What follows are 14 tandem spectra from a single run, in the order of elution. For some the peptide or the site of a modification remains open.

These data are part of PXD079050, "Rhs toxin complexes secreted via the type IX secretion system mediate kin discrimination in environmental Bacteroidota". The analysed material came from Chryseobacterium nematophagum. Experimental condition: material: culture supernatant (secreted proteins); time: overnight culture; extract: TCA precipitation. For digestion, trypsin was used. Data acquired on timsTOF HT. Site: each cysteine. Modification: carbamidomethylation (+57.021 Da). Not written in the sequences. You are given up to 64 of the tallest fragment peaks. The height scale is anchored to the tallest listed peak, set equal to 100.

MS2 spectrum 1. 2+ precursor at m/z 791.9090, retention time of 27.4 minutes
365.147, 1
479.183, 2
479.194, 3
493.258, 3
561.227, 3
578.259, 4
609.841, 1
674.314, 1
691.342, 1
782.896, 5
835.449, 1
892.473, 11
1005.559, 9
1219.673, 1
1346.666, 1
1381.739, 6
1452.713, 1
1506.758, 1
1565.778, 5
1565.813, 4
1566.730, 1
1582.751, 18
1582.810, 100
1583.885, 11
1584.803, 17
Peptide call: SNYNVLGN[Deamidated]KVSASTK, probability 95%
PTMs: deamidation on N8 | Error: +2.3 ppm | Observed mass: 1581.803 Da
Peak annotations:
- 493.258: y(5)
- 835.449: y(8) +N[Deamidated]KV
- 892.473: y(9) +G
- 1005.559: y(10) +L
- 609.841: y(12)^2 +NV
- 1381.739: y(13) +Y
- 365.147: b(3) +SNY
- 479.183: b(4) +N
- 578.259: b(5) +V
- 691.342: b(6) +L
- 561.227: b(5)-NH3
- 674.314: b(6)-NH3
- 782.896: precursor-H2O^2
- 1582.810: precursor

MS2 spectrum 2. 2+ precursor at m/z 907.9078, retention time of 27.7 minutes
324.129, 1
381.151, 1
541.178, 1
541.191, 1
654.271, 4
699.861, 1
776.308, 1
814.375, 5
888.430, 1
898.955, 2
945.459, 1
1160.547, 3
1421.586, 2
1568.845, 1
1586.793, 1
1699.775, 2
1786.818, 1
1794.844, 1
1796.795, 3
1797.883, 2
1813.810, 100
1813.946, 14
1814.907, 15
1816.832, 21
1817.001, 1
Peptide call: DAHGCIGSAGYTYSQVK picked at isotope +1, probability 85%
PTMs: only the fixed ones | Observed mass: 1813.801 Da (M+1 peak)
Peak annotations:
- 888.430: y(7)
- 945.459: y(8) +G
- 1160.547: y(11) +GSA
- 814.375: y(15)^2
- 324.129: b(3) +DAH
- 381.151: b(4) +G
- 541.178: b(5) +C
- 654.271: b(6) +I
- 776.308: b(15)-NH3^2
- 1813.810: precursor

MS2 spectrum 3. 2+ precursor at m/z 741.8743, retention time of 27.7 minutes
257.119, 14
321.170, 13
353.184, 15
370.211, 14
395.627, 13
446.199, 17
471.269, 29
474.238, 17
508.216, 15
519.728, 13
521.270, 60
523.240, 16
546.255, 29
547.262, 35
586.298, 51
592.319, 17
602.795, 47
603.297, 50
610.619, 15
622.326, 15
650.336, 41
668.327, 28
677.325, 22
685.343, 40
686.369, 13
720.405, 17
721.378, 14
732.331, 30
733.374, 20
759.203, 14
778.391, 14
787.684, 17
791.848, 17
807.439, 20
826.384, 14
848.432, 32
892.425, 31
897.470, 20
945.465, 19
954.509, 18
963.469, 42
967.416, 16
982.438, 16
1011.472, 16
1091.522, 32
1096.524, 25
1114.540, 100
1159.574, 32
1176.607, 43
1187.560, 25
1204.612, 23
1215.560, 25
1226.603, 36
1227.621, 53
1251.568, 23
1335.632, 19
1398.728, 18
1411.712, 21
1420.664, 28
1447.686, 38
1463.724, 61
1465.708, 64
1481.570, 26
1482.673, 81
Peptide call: ARKDDYVNELMK picked at isotope +1, probability 98%
PTMs: none | Observed mass: 1481.734 Da (M+1 peak)
Peak annotations:
- 1011.472: y(8)
- 471.269: b(4)
- 586.298: b(5) +D
- 848.432: b(7) +YV
- 1091.522: b(9) +NE
- 546.255: b(9)^2
- 1204.612: b(10) +L
- 602.795: b(10)^2
- 1335.632: b(11) +M
- 668.327: b(11)^2
- 732.331: b(6)-NH3
- 945.465: b(8)-NH3
- 1187.560: b(10)-NH3
- 1176.607: a(10)
- 603.297: b(10)^2 13C

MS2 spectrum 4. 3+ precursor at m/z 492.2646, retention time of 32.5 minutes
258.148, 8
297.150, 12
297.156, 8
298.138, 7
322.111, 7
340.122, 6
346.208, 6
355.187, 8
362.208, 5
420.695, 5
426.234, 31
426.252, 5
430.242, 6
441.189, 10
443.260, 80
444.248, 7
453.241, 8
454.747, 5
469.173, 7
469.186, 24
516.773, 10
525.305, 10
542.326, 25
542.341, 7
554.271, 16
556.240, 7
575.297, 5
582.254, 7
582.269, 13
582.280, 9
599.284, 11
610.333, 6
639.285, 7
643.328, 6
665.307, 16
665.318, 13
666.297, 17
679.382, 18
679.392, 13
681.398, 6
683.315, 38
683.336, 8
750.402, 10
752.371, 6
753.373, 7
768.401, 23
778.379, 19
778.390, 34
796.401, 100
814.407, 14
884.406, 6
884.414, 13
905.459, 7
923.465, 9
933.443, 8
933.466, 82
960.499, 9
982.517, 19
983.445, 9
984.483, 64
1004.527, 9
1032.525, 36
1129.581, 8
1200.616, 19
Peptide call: HS[Dehydrated]DFITLHVPAQK, probability 40%; alternatively HSD[Dehydrated]FITLHVPAQK, probability 25%; alternatively HSDFIT[Dehydrated]LHVPAQK, probability 20%
Localization is not certain.
Observed mass: 1473.772 Da
Peak annotations for the first candidate:
- 346.208: y(3) +AQK
- 443.260: y(4) +P
- 542.326: y(5) +V
- 679.392: y(6) +H
- 322.111: b(3) +HS[Dehydrated]D
- 469.186: b(4) +F
- 582.269: b(5) +I
- 683.315: b(6) +T
- 796.401: b(7) +L
- 933.466: b(8) +H
- 1032.525: b(9) +V
- 516.773: b(9)^2
- 1129.581: b(10) +P
- 1200.616: b(11) +A
- 258.148: y(2)-NH3
- 426.234: y(4)-NH3
- 525.305: y(5)-NH3
- 665.307: b(6)-H2O
- 778.390: b(7)-H2O
- 441.189: a(4)
- 554.271: a(5)
- 768.401: a(7)
- 905.459: a(8)
- 1004.527: a(9)
- 297.156: int(PAQ)
- 362.208: int(FIT)

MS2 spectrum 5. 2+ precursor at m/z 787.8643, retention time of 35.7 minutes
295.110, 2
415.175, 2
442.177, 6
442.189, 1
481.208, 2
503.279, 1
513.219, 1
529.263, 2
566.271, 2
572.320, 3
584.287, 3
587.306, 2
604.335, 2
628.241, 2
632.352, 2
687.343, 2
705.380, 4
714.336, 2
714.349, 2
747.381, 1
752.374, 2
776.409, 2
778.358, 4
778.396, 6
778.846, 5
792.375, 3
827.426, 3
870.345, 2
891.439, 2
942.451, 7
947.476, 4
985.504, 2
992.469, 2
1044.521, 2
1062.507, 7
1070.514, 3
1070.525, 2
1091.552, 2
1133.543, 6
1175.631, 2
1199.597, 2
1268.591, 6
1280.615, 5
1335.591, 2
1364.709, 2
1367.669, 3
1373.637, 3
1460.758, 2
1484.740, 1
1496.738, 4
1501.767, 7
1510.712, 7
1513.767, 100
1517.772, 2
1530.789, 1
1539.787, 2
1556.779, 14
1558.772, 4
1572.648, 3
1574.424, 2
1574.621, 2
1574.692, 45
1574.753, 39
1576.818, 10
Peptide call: M[Oxidation]FFAN[Deamidated]GNATTDAIGK, probability 90%
PTMs: oxidation on M1 and deamidation on N5 | Error: +3.7 ppm | Observed mass: 1573.714 Da
Peak annotations:
- 503.279: y(5)
- 604.335: y(6) +T
- 705.380: y(7) +T
- 776.409: y(8) +A
- 947.476: y(10) +GN
- 1062.507: y(11) +N[Deamidated]
- 1133.543: y(12) +A
- 1280.615: y(13) +F
- 714.349: y(14)^2 +F
- 295.110: b(2) +M[Oxidation]F
- 442.177: b(3) +F
- 513.219: b(4) +A
- 628.241: b(5) +N[Deamidated]
- 870.345: b(8) +GNA
- 587.306: y(6)-NH3
- 778.846: precursor-H2O^2

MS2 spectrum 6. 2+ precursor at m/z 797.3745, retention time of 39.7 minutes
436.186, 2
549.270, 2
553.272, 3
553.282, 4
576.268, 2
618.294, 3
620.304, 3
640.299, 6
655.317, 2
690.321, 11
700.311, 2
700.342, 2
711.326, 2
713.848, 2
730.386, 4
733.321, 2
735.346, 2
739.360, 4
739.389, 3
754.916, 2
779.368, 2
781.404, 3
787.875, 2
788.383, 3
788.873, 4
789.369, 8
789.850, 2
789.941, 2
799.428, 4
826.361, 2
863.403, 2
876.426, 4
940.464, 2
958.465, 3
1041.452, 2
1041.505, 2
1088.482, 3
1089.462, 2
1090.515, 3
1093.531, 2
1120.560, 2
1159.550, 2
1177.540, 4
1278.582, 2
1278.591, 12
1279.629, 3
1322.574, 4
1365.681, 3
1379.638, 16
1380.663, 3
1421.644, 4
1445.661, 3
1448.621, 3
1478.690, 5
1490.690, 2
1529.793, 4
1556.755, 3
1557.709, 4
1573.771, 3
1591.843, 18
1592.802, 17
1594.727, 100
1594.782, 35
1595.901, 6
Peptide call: N[Deamidated]VTTSDVHWWGYK, probability 95%
PTMs: deamidation on N1 | Error: +5.3 ppm | Observed mass: 1592.734 Da
Peak annotations:
- 553.272: y(4)
- 739.360: y(5) +W
- 876.426: y(6) +H
- 1090.515: y(8) +DV
- 1177.540: y(9) +S
- 1278.591: y(10) +T
- 1379.638: y(11) +T
- 690.321: y(11)^2
- 1478.690: y(12) +V
- 1041.452: b(9)
- 958.465: y(7)-NH3
- 1159.550: y(9)-H2O
- 700.311: b(7)-H2O

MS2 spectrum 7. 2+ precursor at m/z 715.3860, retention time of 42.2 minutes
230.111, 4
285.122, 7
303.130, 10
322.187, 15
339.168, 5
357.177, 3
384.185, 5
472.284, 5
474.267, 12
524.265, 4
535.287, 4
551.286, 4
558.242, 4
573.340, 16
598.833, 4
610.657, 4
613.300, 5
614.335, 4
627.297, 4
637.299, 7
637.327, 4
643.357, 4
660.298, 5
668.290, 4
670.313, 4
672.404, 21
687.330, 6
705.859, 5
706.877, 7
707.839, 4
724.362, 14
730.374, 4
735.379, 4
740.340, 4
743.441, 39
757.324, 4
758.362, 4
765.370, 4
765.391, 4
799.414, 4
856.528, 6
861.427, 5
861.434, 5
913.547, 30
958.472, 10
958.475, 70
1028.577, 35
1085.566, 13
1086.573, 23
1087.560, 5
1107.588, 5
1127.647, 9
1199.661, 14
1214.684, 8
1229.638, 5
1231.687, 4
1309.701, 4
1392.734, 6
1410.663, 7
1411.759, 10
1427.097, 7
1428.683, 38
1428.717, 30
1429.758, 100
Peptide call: TNSVN[Deamidated]GLAVVGLER, probability 99%
PTMs: deamidation on N5 | Error: +0.1 ppm | Observed mass: 1428.757 Da
Peak annotations:
- 474.267: y(4)
- 573.340: y(5) +V
- 672.404: y(6) +V
- 743.441: y(7) +A
- 856.528: y(8) +L
- 913.547: y(9) +G
- 1028.577: y(10) +N[Deamidated]
- 1127.647: y(11) +V
- 1214.684: y(12) +S
- 303.130: b(3) +TNS
- 687.330: b(7)
- 758.362: b(8) +A
- 598.833: y(12)-H2O^2
- 285.122: b(3)-H2O
- 384.185: b(4)-H2O
- 670.313: b(7)-NH3
- 730.374: a(8)
- 706.877: precursor-NH3^2
- 1429.758: precursor
- 357.177: int(N[Deamidated]GLA)

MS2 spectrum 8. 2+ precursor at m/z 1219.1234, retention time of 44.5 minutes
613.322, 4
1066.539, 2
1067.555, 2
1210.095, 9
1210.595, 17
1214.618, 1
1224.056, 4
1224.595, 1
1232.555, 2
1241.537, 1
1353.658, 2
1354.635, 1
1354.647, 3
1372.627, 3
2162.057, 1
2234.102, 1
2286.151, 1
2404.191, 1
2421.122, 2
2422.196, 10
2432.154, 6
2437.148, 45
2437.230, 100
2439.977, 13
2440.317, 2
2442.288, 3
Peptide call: none found
Observed mass: 2436.232 Da

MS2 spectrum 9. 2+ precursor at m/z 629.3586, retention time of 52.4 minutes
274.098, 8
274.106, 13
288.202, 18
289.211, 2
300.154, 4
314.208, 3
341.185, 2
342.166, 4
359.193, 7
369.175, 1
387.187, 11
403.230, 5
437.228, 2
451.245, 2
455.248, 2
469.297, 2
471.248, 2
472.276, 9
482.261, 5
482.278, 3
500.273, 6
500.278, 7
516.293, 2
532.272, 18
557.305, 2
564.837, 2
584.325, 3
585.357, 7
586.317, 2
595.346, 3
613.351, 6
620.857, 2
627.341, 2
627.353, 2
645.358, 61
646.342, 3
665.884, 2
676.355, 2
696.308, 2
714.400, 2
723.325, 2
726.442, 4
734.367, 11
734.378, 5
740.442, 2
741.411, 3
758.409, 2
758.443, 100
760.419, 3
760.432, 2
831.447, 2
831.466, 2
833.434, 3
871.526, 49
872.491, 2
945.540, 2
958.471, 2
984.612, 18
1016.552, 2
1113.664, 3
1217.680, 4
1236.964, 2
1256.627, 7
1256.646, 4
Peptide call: SGEILLLEN[Deamidated]LR, probability 99%
PTMs: deamidation on N9 | Error: +4.0 ppm | Observed mass: 1256.703 Da
Peak annotations:
- 288.202: y(2) +LR
- 403.230: y(3) +N[Deamidated]
- 532.272: y(4) +E
- 645.358: y(5) +L
- 758.443: y(6) +L
- 871.526: y(7) +L
- 984.612: y(8) +I
- 1113.664: y(9) +E
- 274.106: b(3) +SGE
- 387.187: b(4) +I
- 500.273: b(5) +L
- 613.351: b(6) +L
- 726.442: b(7) +L
- 627.341: y(5)-H2O
- 741.411: y(6)-NH3
- 369.175: b(4)-H2O
- 482.261: b(5)-H2O
- 595.346: b(6)-H2O
- 359.193: a(4)
- 472.276: a(5)
- 585.357: a(6)
- 300.154: int(GEI)
- 471.248: int(LLEN[Deamidated])

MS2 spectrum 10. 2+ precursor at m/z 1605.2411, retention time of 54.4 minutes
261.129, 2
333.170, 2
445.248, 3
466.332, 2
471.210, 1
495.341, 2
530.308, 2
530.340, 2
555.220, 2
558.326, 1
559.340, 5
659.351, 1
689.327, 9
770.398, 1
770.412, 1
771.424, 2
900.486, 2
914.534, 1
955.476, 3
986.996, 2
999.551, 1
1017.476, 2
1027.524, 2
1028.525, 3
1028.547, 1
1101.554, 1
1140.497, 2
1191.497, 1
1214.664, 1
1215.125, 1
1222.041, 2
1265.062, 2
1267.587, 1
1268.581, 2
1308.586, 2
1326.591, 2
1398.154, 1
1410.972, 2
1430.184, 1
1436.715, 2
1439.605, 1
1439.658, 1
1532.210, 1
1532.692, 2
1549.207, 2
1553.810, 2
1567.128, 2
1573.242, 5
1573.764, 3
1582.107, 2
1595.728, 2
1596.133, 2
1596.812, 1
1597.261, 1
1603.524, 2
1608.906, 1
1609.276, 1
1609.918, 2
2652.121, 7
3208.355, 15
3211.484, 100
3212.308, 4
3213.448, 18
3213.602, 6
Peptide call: M[Oxidation]IALLPDWAPGYYSQGYSYQ[Deamidated]QAGNNDAAK, probability 40%; alternatively M[Oxidation]IALLPDWAPGYYSQGYSYQQ[Deamidated]AGNNDAAK, probability 35%; alternatively M[Oxidation]IALLPDWAPGYYSQ[Deamidated]GYSYQQAGNNDAAK, probability 5%
Localization is not certain.
Observed mass: 3208.468 Da
Peak annotations for the first candidate:
- 689.327: y(7)
- 1017.476: y(10) +Q[Deamidated]QA
- 2652.121: y(24)
- 1326.591: y(24)^2
- 1439.658: y(26)^2 +LL
- 261.129: b(2) +M[Oxidation]I
- 445.248: b(4) +AL
- 558.326: b(5) +L
- 770.412: b(7) +PD
- 1027.524: b(9) +WA
- 530.340: a(5)
- 1573.242: precursor-CH4SO^2

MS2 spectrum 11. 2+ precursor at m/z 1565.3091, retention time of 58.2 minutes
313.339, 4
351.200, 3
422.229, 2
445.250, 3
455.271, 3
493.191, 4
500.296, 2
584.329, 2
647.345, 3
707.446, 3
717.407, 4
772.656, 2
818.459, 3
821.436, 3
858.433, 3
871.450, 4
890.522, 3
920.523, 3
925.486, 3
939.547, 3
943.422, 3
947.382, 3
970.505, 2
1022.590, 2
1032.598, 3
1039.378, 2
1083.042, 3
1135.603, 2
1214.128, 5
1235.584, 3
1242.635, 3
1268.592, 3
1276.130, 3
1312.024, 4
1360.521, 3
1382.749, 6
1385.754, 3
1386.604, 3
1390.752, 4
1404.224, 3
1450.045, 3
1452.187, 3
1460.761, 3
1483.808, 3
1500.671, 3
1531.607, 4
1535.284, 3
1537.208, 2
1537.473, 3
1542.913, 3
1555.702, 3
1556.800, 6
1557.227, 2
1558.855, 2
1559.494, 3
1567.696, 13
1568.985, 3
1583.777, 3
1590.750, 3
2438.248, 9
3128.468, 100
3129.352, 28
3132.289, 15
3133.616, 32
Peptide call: SKLDDAQIVNAVENSYLTFTTTPTATSLK picked at isotope +1, probability 50%
Observed mass: 3128.604 Da (M+1 peak)
Peak annotations:
- 717.407: y(7)
- 818.459: y(8) +T
- 871.450: b(8)
- 970.505: b(9) +V

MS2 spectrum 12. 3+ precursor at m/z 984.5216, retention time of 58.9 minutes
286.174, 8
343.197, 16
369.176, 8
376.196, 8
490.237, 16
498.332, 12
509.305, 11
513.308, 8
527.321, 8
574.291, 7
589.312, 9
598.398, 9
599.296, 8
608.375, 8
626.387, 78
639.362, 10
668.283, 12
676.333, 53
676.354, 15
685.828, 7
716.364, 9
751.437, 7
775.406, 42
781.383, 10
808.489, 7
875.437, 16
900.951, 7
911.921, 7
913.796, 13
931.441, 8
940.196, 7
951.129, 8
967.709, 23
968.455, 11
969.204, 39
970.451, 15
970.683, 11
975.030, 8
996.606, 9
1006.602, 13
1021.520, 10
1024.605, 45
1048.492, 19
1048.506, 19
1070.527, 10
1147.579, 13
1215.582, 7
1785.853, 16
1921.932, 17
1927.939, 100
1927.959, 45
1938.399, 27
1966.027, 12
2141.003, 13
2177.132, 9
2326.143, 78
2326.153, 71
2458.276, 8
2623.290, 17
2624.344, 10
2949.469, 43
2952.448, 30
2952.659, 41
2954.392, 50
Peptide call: LQTLAVPTSIPGVDPSDIVSN[Deamidated]AVSVNSNR, probability 85%
PTMs: deamidation on N21 | Error: +6.2 ppm | Observed mass: 2950.543 Da
Peak annotations:
- 376.196: y(3) +SNR
- 490.237: y(4) +N
- 589.312: y(5) +V
- 676.333: y(6) +S
- 775.406: y(7) +V
- 1048.506: y(10) +SN[Deamidated]A
- 1147.579: y(11) +V
- 574.291: y(11)^2
- 1927.939: y(19)
- 2326.153: y(23)
- 343.197: b(3) +LQT
- 527.321: b(5) +LA
- 626.387: b(6) +V
- 1024.605: b(10)
- 2177.132: b(22)
- 509.305: b(5)-H2O
- 608.375: b(6)-H2O
- 1006.602: b(10)-H2O
- 996.606: a(10)
- 286.174: int(TLA)
- 369.176: int(PGVD)

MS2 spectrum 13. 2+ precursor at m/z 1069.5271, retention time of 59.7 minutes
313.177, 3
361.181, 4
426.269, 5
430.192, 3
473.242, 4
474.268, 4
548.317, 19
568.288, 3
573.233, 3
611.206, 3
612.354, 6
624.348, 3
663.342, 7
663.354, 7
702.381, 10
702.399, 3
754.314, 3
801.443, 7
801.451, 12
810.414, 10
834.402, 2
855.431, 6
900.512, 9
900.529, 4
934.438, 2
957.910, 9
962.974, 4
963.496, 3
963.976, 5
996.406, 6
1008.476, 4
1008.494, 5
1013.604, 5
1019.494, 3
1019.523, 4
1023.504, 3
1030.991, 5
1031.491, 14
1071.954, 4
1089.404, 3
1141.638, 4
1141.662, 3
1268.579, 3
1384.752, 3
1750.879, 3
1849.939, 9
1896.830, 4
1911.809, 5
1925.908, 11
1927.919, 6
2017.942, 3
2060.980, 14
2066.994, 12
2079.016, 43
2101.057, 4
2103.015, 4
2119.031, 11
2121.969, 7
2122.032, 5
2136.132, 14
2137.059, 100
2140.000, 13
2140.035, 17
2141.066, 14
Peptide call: TWTSNYNEGALVVDLIDAR picked at isotope +1, probability 70%; alternatively TWTSN[Deamidated]YNEGALVVDLIDAR, probability 15%
Observed mass: 2137.040 Da (M+1 peak)
Peak annotations for the first candidate:
- 361.181: y(3) +DAR
- 474.268: y(4) +I
- 702.381: y(6) +DL
- 801.443: y(7) +V
- 900.512: y(8) +V
- 1013.604: y(9) +L
- 1141.662: y(11) +GA
- 1384.752: y(13) +NE
- 1849.939: y(17)
- 996.406: b(8)
- 573.233: b(5)-NH3
- 2137.059: precursor

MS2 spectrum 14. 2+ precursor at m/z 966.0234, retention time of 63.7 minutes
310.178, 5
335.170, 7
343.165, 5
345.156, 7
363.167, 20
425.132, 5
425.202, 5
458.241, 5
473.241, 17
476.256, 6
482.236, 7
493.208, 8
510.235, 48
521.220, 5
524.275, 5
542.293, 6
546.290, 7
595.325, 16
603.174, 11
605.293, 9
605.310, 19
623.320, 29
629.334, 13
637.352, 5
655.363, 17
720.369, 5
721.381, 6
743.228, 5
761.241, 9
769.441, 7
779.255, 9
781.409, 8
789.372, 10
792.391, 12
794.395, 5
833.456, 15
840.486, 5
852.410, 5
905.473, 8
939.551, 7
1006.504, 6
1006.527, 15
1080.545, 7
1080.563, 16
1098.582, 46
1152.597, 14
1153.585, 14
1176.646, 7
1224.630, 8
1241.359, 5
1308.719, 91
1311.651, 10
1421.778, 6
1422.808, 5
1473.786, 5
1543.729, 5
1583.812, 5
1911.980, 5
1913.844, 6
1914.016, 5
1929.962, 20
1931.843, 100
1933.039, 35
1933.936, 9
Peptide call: NTFFLPIPLVQN[Deamidated]GNDLK, probability 70%; alternatively NTFFLPIPLVQ[Deamidated]NGNDLK, probability 20%
Localization is not certain.
Observed mass: 1930.032 Da
Peak annotations for the first candidate:
- 546.290: y(5)
- 789.372: y(7) +QN[Deamidated]
- 1098.582: y(10) +PLV
- 1308.719: y(12) +PI
- 363.167: b(3) +NTF
- 510.235: b(4) +F
- 623.320: b(5) +L
- 720.369: b(6) +P
- 833.456: b(7) +I
- 1080.563: y(10)-H2O
- 345.156: b(3)-H2O
- 493.208: b(4)-NH3
- 605.310: b(5)-H2O
- 335.170: a(3)
- 595.325: a(5)
- 343.165: int(VQN[Deamidated])